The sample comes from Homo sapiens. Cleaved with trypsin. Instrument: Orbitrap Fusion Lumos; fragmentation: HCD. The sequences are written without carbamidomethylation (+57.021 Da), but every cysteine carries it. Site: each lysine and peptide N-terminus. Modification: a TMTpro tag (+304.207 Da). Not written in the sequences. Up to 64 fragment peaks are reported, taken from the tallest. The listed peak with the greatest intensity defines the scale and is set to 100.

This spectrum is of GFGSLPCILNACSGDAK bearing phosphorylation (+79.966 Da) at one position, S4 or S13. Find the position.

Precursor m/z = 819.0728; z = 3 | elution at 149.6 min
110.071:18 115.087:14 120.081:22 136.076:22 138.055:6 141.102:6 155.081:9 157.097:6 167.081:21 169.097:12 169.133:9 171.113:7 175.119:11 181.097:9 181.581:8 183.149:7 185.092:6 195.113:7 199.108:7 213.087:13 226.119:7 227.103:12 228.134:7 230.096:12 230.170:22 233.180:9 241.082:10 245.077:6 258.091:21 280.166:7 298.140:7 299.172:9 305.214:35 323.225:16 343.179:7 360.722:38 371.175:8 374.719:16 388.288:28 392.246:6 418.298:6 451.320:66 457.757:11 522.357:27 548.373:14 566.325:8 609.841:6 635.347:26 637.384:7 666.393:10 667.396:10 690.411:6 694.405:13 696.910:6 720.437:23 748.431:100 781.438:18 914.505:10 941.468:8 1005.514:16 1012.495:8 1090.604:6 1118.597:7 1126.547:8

The peptide is GFGS[Phospho]LPCILNACSGDAK, with the modification on S4. With the modification on S4 there is a fit to y5 at 781.438, y6 at 941.468 and y8 at 1126.547; with it on S13 there is not.

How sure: 99%
Interpreted peaks:
748.43	b5-H3PO4
451.32	y1
305.21	cleaved tag
522.36	y2
635.35	b4-H3PO4
120.08	imm. F
781.44	y5
1005.51	b7-H3PO4
694.41	y4
299.17	int. LNA
1126.55	y8
566.33	b3
941.47	y6
1012.50	y7
371.18	int. LPC
1118.60	b8-H3PO4
637.38	y3